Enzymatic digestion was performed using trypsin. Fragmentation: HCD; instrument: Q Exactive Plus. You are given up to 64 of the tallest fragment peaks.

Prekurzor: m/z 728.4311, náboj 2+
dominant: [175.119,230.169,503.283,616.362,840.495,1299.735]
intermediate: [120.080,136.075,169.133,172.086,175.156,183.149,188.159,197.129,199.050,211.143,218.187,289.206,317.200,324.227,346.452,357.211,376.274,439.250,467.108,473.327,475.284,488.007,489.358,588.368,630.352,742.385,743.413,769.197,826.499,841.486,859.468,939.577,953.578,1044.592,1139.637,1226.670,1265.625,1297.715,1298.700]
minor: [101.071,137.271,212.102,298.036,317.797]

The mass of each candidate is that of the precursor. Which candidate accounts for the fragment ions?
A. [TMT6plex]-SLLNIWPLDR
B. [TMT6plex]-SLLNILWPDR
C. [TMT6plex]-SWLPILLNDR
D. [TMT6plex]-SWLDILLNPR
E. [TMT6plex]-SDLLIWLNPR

[TMT6plex]-SWLPILLNDR, listed as C.

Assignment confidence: near certain
Fragment matches: 175.119: y1, 183.149: LP-CO internal, 211.143: LP internal, 230.169: tag ion, 289.206: a1, 317.200: b1, 324.227: LPI internal, 475.284: a2, 503.283: b2, 588.368: a3, 616.362: b3, 630.352: y5, 826.499: b5, 840.495: y7, 939.577: b6, 953.578: y8, 1139.637: y9